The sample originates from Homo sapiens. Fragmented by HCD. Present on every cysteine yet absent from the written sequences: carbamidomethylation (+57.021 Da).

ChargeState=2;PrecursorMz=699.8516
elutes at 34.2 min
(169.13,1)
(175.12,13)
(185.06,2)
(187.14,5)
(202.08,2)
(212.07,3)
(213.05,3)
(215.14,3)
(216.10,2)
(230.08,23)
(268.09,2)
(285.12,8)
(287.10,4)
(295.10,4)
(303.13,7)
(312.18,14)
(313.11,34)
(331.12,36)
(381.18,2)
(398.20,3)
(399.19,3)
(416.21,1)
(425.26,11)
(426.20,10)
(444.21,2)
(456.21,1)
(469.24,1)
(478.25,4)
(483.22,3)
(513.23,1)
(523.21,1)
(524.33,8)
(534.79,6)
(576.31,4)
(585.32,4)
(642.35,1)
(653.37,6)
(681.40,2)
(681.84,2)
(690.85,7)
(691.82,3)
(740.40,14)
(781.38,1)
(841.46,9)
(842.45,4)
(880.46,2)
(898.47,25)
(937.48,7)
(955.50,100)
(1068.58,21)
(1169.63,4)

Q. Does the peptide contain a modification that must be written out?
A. No, there is none to report.

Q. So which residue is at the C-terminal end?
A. Arginine, symbol R.

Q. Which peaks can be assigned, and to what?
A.
175.12,y1 +R
312.18,y2 +H
425.26,y3 +I
524.33,y4 +V
653.37,y5 +E
740.40,y6 +S
841.46,y7 +T
898.47,y8 +G
955.50,y9 +G
478.25,y9²⁺
1068.58,y10 +L
534.79,y10²⁺
1169.63,y11 +T
585.32,y11²⁺
230.08,b2 +DN
331.12,b3 +T
444.21,b4 +L
880.46,y8-H2O
937.48,y9-H2O
469.24,y9-H2O²⁺
576.31,y11-H2O²⁺
212.07,b2-H2O
213.05,b2-NH3
313.11,b3-H2O
426.20,b4-H2O
483.22,b5-H2O
202.08,a2
303.13,a3
416.21,a4
690.85,p-H2O²⁺
187.14,internal TL-CO
215.14,internal TL
216.10,internal NT

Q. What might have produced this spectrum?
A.
#1 DNTLGGTSEVIHR, near certain, 99%

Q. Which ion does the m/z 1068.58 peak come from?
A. It is y10 at m/z 1068.58: the last 10 residues (LGGTSEVIHR), charge 1+.